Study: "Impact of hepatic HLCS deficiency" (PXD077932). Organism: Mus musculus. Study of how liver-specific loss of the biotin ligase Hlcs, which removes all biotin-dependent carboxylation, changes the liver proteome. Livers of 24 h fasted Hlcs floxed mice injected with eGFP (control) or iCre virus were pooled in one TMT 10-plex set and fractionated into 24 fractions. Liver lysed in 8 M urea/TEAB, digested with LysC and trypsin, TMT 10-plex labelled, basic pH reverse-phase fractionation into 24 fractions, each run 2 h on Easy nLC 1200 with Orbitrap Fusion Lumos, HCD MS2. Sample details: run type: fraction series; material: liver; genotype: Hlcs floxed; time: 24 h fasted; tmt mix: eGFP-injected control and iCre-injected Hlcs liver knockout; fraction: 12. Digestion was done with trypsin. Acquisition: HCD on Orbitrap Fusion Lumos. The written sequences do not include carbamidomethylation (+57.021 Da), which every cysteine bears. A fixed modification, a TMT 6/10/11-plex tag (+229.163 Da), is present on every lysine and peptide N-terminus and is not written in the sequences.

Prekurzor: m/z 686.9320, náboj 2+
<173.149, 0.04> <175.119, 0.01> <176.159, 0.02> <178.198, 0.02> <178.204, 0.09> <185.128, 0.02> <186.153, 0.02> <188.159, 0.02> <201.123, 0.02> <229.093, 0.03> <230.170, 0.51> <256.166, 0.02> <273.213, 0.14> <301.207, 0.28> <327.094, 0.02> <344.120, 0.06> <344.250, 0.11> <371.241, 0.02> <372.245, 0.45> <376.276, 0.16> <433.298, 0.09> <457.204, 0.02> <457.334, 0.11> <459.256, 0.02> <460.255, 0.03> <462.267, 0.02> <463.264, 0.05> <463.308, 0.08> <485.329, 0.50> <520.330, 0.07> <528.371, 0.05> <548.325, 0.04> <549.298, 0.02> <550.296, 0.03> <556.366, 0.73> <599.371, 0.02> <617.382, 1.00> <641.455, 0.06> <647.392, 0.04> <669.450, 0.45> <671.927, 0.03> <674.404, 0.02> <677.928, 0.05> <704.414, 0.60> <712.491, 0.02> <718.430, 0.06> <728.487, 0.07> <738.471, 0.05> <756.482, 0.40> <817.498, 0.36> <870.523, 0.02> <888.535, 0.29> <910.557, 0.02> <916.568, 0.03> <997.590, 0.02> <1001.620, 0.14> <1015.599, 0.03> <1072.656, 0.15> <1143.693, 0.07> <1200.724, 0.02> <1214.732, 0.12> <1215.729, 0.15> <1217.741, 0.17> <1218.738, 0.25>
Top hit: AALALSPGSK, 0.99
Mods: only the fixed ones
Elemental formula: C56[13C]8H111N13[15N]2O17
Theoretical neutral mass: 1371.8491 Da
Explained intensity: 81%
Bond coverage: 9 of 9
Species: Mus musculus
Measured neutral mass: 1371.849 Da
Cleavage: one end was not made by the enzyme
Residues whose order the peaks leave open: none
Fragment annotation:
<173.149, 0.04> [?] <175.119, 0.01> [?] <176.159, 0.02> [?] <178.198, 0.02> [?] <178.204, 0.09> [?] <185.128, 0.02> [internal AL] <186.153, 0.02> [?] <188.159, 0.02> [?] <201.123, 0.02> [internal LS] <229.093, 0.03> [?] <230.170, 0.51> [intact tag] <256.166, 0.02> [internal ALA] <273.213, 0.14> [a1] <301.207, 0.28> [b1] <327.094, 0.02> [?] <344.120, 0.06> [?] <344.250, 0.11> [a2] <371.241, 0.02> [?] <372.245, 0.45> [b2] <376.276, 0.16> [y1] <433.298, 0.09> [?] <457.204, 0.02> [?] <457.334, 0.11> [a3] <459.256, 0.02> [?] <460.255, 0.03> [?] <462.267, 0.02> [?] <463.264, 0.05> [?] <463.308, 0.08> [y2] <485.329, 0.50> [b3] <520.330, 0.07> [y3] <528.371, 0.05> [a4] <548.325, 0.04> [?] <549.298, 0.02> [?] <550.296, 0.03> [?] <556.366, 0.73> [b4] <599.371, 0.02> [y4-H2O] <617.382, 1.00> [y4] <641.455, 0.06> [a5] <647.392, 0.04> [?] <669.450, 0.45> [b5] <671.927, 0.03> [?] <674.404, 0.02> [?] <677.928, 0.05> [p-H2O^2+] <704.414, 0.60> [y5] <712.491, 0.02> [?] <718.430, 0.06> [?] <728.487, 0.07> [a6] <738.471, 0.05> [b6-H2O] <756.482, 0.40> [b6] <817.498, 0.36> [y6] <870.523, 0.02> [y7-H2O] <888.535, 0.29> [y7] <910.557, 0.02> [b8] <916.568, 0.03> [?] <997.590, 0.02> [b9] <1001.620, 0.14> [y8] <1015.599, 0.03> [?] <1072.656, 0.15> [y9] <1143.693, 0.07> [?] <1200.724, 0.02> [?] <1214.732, 0.12> [?] <1215.729, 0.15> [?] <1217.741, 0.17> [?] <1218.738, 0.25> [?]